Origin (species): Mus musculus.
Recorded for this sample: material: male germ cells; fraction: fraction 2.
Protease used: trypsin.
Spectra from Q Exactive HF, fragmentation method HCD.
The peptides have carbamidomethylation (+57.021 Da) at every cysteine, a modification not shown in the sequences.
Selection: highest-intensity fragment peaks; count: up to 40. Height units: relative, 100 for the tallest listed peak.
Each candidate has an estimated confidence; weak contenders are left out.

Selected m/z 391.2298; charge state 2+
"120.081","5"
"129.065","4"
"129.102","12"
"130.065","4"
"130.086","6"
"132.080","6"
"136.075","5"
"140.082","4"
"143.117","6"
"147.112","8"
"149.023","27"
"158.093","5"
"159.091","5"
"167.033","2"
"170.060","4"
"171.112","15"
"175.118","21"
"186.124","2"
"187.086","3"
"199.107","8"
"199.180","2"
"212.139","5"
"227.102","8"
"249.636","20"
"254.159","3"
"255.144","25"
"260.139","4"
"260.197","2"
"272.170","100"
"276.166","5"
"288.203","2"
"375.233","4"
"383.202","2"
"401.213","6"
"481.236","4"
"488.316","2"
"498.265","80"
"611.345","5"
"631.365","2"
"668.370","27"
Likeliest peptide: LGLPEPR (secure, 99%)
Explained intensity: 73% | Cleavages seen: 6 of 6 | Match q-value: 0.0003 | Protein: Homeodomain protein EPX (Esx1, Q9Z2U3) | Protein positions: 228-234 | Organism: Mus musculus
Annotated peaks: [(143.117, "a2"), (158.093, "y1-NH3"), (171.112, "b2"), (175.118, "y1"), (199.107, "internal PE-CO"), (227.102, "internal PE"), (249.636, "y4++"), (254.159, "y2-H2O"), (255.144, "y2-NH3"), (272.170, "y2"), (383.202, "y3-H2O"), (401.213, "y3"), (481.236, "y4-NH3"), (498.265, "y4"), (611.345, "y5"), (668.370, "y6")]